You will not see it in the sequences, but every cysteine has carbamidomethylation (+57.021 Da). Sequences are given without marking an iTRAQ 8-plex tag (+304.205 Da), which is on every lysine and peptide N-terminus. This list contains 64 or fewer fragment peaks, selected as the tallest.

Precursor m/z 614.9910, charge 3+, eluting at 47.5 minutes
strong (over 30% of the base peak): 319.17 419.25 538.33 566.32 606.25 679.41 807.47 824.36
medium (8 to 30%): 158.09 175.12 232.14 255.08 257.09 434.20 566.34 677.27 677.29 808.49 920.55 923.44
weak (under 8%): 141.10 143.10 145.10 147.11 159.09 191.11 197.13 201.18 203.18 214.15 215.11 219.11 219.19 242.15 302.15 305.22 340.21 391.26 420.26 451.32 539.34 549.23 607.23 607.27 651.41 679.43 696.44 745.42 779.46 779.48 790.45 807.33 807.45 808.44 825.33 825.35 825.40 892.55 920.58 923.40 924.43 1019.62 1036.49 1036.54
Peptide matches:
- NFIQLVFAGDDSGR (0.99)
Molecular formula: C75[13C]7H127N22[15N]O25
Mass error: -3.6 ppm
Matched intensity: 72%
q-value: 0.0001
Precursor neutral mass: 1841.951 Da
Peaks accounted for: 175.12 = y1 | 232.14 = y2 | 319.17 = y3 | 434.20 = y4 | 549.23 = y5 | 606.25 = y6 | 677.29 = y7 | 824.36 = y8 | 923.44 = y9 | 1036.49 = y10 | 419.25 = b1 | 566.32 = b2 | 679.41 = b3 | 807.47 = b4 | 920.55 = b5 | 1019.62 = b6 | 158.09 = y1-NH3 | 215.11 = y2-NH3 | 302.15 = y3-NH3 | 807.33 = y8-NH3 | 790.45 = b4-NH3 | 391.26 = a1 | 538.33 = a2 | 651.41 = a3 | 892.55 = a5 | 242.15 = int IQ

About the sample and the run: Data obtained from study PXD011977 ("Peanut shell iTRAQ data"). The material is from Arachis hypogaea. Sample details: run type: fraction series; material: shell; extract: high-pH reversed-phase peptide fraction; itraq channels: mixed treatment conditions. Digest: trypsin. Acquired on TripleTOF 5600.